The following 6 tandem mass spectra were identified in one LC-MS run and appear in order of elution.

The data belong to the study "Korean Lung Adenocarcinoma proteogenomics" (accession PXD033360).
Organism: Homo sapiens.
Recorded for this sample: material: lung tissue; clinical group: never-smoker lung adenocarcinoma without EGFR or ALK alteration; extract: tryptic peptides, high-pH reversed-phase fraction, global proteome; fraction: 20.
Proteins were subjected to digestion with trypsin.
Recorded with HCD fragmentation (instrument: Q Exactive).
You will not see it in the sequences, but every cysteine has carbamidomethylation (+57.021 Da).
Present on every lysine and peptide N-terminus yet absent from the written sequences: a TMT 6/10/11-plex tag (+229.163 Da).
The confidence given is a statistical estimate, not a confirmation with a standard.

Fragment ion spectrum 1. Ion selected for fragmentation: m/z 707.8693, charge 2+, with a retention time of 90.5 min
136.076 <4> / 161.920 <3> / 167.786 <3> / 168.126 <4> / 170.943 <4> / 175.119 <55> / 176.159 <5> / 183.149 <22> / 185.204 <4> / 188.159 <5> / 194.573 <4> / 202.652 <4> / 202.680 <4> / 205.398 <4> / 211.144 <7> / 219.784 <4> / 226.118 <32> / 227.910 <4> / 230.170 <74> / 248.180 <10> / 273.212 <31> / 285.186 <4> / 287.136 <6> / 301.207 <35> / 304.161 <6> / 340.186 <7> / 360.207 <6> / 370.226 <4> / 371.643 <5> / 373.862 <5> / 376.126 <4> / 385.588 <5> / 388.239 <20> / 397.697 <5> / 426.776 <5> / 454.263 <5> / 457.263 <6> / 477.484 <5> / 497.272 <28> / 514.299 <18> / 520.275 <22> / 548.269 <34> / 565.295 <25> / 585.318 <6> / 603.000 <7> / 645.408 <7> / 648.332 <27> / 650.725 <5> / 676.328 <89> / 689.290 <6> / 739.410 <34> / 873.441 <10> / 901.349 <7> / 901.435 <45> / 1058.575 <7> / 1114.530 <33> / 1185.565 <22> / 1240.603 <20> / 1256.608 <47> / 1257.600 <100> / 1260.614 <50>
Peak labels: y1 +R at 175.119 | y2 +E at 304.161 | y4 +PL at 514.299 | y6 +PQ at 739.410 | y9 +SCQ at 1114.530 | b1 +A at 301.207 | b2 +S at 388.239 | b3 +C at 548.269 | b4 +Q at 676.328 | b6 +PQ at 901.435 | y2-NH3 at 287.136 | y4-NH3 at 497.272 | b2-H2O at 370.226 | a1 at 273.212 | a3 at 520.275 | a4 at 648.332 | a6 at 873.441 | internal PL-CO at 183.149 | internal PL at 211.144 | internal QP at 226.118 | internal PLE at 340.186 | internal SCQ at 376.126 | internal PQPLE at 565.295 | whole tag at 230.170
Putative peptide: ASCQPQPLER - 99%
Modifications: only the fixed ones
Theoretical neutral mass: 1413.7237 Da
Cleavages seen: 7 of 9

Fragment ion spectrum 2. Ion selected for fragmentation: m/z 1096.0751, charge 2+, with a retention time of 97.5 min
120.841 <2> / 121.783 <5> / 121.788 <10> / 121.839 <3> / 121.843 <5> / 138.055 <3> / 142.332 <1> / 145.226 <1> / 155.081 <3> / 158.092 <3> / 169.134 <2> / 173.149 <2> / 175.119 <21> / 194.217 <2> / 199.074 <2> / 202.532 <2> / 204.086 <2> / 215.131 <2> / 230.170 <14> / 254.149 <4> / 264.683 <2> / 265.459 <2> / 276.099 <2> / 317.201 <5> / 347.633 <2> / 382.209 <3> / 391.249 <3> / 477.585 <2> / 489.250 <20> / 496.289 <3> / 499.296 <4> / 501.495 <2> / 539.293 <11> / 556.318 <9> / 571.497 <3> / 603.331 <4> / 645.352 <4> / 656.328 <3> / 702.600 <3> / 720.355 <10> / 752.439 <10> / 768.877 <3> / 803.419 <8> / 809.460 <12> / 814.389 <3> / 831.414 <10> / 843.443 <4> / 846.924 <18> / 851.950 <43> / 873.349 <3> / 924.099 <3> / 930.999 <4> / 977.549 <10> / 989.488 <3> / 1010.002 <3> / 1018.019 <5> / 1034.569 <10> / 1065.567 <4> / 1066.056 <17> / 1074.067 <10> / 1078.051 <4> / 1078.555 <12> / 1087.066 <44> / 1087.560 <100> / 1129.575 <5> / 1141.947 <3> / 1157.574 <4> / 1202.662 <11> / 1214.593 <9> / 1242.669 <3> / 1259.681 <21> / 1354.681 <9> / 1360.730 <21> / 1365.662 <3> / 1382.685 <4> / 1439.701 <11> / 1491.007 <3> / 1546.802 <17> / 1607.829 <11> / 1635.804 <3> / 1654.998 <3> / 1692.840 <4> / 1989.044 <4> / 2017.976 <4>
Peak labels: y1 +R at 175.119 | y5 at 499.296 | y6 +G at 556.318 | y8 +PV at 752.439 | y9 +G at 809.460 | y11 +PA at 977.549 | y12 +G at 1034.569 | y14 +PA at 1202.662 | y15 +G at 1259.681 | y16 +T at 1360.730 | y18 +GE at 1546.802 | y19++ +R at 851.950 | b1 +S at 317.201 | b3 +GD at 489.250 | b4 +R at 645.352 | b6 +GE at 831.414 | b8 +TG at 989.488 | b10 +PA at 1157.574 | b11 +G at 1214.593 | b12++ +P at 656.328 | b13 +A at 1382.685 | b14 +G at 1439.701 | b14++ at 720.355 | b15++ +P at 768.877 | b17 +VG at 1692.840 | b17++ at 846.924 | y1-NH3 at 158.092 | y6-NH3 at 539.293 | y15-NH3 at 1242.669 | y19-NH3++ at 843.443 | b6-NH3 at 814.389 | b13-NH3 at 1365.662 | a6 at 803.419 | a10 at 1129.575 | a13 at 1354.681 | precursor-H2O++ at 1087.066 | precursor-NH3++ at 1087.560 | internal GP at 155.081 | internal GPV at 254.149 | whole tag at 230.170
Putative peptide: SGDRGETGPAGPAGPVGPVGAR - 99%
Modifications: only the fixed ones
Theoretical neutral mass: 2190.1344 Da
Cleavages seen: 15 of 21

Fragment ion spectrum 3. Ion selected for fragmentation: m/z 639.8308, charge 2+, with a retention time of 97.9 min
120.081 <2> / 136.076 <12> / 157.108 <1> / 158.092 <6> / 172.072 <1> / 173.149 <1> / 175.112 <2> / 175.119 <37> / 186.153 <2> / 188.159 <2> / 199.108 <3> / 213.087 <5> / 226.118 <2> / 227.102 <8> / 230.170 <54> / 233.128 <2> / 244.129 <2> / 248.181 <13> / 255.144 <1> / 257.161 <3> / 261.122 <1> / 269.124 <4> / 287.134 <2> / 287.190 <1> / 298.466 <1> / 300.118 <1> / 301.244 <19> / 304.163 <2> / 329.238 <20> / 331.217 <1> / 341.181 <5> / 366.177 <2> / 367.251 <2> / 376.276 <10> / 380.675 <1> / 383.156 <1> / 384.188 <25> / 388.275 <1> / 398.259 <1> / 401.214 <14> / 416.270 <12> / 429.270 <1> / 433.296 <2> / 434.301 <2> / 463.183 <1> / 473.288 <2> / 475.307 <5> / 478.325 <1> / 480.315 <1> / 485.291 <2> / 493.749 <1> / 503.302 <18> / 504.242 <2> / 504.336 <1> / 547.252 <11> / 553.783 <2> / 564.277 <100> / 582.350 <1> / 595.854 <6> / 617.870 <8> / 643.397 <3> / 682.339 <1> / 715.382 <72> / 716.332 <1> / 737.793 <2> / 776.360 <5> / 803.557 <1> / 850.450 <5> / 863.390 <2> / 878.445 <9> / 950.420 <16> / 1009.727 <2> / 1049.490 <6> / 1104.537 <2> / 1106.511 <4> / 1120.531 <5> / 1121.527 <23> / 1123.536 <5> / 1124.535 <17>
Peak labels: y1 +R at 175.119 | y2 +E at 304.163 | y3 +P at 401.214 | y4 +Y at 564.277 | y6 +PD at 776.360 | y7 +S at 863.390 | y8 +S at 950.420 | b1 +V at 329.238 | b2 +S at 416.270 | b3 +S at 503.302 | b5 +PD at 715.382 | b6 +Y at 878.445 | b8 +PE at 1104.537 | y1-H2O at 157.108 | y1-NH3 at 158.092 | y2-NH3 at 287.134 | y3-NH3 at 384.188 | y4-NH3 at 547.252 | b2-H2O at 398.259 | b3-H2O at 485.291 | b4-H2O at 582.350 | a1 at 301.244 | a2 at 388.275 | a3 at 475.307 | a6 at 850.450 | internal PE-CO at 199.108 | internal PD at 213.087 | internal PE at 227.102 | internal YP-CO at 233.128 | internal YP at 261.122 | internal SPD at 300.118 | internal SPDY at 463.183 | immonium Y at 136.076 | whole tag at 230.170
Putative peptide: VSSPDYPER - 99%
Modifications: only the fixed ones
Theoretical neutral mass: 1277.6455 Da
Cleavages seen: 7 of 8

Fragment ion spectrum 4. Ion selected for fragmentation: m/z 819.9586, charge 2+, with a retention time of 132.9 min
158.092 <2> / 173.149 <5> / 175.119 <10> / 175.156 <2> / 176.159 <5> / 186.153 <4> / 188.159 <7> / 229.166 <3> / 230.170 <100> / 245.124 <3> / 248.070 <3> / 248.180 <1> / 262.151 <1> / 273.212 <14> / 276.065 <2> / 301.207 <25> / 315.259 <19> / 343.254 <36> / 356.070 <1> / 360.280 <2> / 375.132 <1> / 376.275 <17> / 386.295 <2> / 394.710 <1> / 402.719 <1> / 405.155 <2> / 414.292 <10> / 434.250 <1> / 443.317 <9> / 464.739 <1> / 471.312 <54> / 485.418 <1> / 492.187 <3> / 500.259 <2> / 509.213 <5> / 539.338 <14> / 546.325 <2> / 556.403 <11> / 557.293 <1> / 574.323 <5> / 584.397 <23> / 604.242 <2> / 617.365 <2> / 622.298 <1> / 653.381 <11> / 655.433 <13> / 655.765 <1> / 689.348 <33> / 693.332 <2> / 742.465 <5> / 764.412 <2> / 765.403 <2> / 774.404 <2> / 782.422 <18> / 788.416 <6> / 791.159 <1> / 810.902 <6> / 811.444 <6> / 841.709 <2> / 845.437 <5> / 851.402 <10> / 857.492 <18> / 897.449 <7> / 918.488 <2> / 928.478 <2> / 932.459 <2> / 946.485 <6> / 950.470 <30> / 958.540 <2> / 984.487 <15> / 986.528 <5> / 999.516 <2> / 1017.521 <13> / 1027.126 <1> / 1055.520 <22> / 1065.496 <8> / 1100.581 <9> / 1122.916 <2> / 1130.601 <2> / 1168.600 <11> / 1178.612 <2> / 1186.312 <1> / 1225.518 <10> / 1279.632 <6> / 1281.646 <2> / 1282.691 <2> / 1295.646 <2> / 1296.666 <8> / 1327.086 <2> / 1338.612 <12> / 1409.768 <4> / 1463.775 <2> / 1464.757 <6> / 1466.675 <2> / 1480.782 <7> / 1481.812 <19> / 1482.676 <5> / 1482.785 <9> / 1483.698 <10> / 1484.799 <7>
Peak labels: y1 +K at 376.275 | y2 +Y at 539.338 | y3 +N at 653.381 | y4 +E at 782.422 | y5 +D at 897.449 | y6 +S at 984.487 | y7 +A at 1055.520 | y8 +I at 1168.600 | y9 +Q at 1296.666 | b1 +L at 343.254 | b2 +Q at 471.312 | b3 +I at 584.397 | b4 +A at 655.433 | b5 +S at 742.465 | b6 +D at 857.492 | b7 +E at 986.528 | b8 +N at 1100.581 | y4-H2O at 764.412 | y4-NH3 at 765.403 | y9-NH3 at 1279.632 | a1 at 315.259 | a2 at 443.317 | a3 at 556.403 | a7 at 958.540 | precursor-NH3++ at 811.444 | whole tag at 230.170
Putative peptide: LQIASDENYK - 99%
Modifications: only the fixed ones
Theoretical neutral mass: 1637.9030 Da
Cleavages seen: 9 of 9

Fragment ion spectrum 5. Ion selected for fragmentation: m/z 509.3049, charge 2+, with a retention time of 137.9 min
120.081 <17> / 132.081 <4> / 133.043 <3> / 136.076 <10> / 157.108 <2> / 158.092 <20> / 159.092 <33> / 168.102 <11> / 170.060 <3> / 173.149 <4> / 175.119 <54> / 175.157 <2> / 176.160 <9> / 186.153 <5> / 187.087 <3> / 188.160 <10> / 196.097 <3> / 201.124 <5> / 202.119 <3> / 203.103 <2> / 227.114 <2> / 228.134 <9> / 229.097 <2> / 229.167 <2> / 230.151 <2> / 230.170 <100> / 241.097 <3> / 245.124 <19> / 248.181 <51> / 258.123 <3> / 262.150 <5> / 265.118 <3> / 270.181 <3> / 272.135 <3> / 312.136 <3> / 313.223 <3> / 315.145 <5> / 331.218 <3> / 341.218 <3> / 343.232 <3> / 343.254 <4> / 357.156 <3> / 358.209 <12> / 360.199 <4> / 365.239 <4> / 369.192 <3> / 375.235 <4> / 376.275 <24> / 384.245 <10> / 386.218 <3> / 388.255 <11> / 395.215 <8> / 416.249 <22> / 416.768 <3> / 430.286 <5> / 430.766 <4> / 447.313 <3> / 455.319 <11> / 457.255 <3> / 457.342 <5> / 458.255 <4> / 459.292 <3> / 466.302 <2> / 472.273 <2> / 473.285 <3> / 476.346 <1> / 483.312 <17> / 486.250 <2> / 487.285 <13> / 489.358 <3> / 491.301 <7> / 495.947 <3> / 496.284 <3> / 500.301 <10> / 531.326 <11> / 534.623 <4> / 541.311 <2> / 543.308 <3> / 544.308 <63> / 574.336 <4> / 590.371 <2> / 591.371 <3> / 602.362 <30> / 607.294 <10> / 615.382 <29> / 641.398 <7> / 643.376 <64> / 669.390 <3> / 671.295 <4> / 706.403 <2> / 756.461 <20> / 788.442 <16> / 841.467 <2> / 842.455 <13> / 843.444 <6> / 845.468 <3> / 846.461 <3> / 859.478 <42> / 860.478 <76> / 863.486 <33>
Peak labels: y1 +R at 175.119 | y2 +S at 262.150 | y3 +L at 375.235 | y5 +GV at 531.326 | y6 +A at 602.362 | b1 +W at 416.249 | b2 +A at 487.285 | b3 +G at 544.308 | b4 +V at 643.376 | b5 +L at 756.461 | y1-H2O at 157.108 | y1-NH3 at 158.092 | y2-NH3 at 245.124 | y3-NH3 at 358.209 | a1 at 388.255 | a2 at 459.292 | a4 at 615.382 | precursor-H2O++ at 500.301 | internal AGV at 228.134 | internal GVL at 270.181 | internal AGVL at 341.218 | immonium W at 159.092 | whole tag at 230.170
Putative peptide: WAGVLSR - 99%
Modifications: only the fixed ones
Theoretical neutral mass: 1016.5970 Da
Cleavages seen: 6 of 6

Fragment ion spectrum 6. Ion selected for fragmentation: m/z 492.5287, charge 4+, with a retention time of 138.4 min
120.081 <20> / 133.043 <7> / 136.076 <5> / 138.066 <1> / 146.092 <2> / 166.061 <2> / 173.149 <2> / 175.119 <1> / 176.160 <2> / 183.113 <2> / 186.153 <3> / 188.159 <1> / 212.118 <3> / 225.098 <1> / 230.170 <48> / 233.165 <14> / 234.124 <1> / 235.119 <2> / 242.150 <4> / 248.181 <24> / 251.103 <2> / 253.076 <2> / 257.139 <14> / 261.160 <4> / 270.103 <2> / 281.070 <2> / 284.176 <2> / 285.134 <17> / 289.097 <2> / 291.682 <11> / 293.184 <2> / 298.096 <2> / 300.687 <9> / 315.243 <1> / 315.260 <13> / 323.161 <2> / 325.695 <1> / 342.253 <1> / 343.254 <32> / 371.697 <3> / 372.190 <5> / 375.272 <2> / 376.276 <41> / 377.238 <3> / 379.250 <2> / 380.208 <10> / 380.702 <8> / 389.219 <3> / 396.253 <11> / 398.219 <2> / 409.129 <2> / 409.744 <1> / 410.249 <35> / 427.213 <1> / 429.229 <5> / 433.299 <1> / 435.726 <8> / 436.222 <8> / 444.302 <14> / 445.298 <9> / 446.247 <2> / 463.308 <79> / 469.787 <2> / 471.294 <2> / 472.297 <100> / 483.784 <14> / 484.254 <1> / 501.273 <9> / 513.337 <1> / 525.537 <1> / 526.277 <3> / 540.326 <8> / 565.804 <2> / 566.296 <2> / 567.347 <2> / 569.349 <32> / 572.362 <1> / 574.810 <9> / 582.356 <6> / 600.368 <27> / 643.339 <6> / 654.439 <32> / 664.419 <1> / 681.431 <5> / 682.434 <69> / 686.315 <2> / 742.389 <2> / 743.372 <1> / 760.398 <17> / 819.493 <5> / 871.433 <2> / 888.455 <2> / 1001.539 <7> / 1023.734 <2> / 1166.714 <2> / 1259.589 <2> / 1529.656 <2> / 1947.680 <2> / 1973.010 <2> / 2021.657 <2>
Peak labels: y1 +K at 376.276 | y2 +S at 463.308 | y3 +H at 600.368 | y3++ at 300.687 | y4 +C at 760.398 | y4++ at 380.702 | y5 +Q at 888.455 | y6 +L at 1001.539 | y6++ at 501.273 | y7++ +F at 574.810 | y8++ +H at 643.339 | y8+++ at 429.229 | b1 +L at 343.254 | b2 +E at 472.297 | b3 +P at 569.349 | b4 +L at 682.434 | b5 +H at 819.493 | b5++ at 410.249 | b6++ +F at 483.784 | b7++ +L at 540.326 | y2-H2O at 445.298 | y3-H2O at 582.356 | y3-H2O++ at 291.682 | y4-H2O at 742.389 | y4-NH3 at 743.372 | y4-H2O++ at 371.697 | y4-NH3++ at 372.190 | y5-NH3 at 871.433 | y5-H2O++ at 435.726 | y5-NH3++ at 436.222 | y7-H2O++ at 565.804 | y7-NH3++ at 566.296 | b4-H2O at 664.419 | a1 at 315.260 | a2 at 444.302 | a4 at 654.439 | internal HS at 225.098 | internal FL-CO at 233.165 | internal LQ at 242.150 | internal HF-CO at 257.139 | internal FL at 261.160 | internal CH-CO at 270.103 | internal HF at 285.134 | internal QC at 289.097 | internal CH at 298.096 | internal FLQ at 389.219 | internal LHF at 398.219 | internal HFLQ at 526.277 | immonium F at 120.081 | immonium C(cam) at 133.043 | whole tag at 230.170
Putative peptide: LEPLHFLQCHSK - 99%
Modifications: only the fixed ones
Theoretical neutral mass: 1966.0864 Da
Cleavages seen: 11 of 11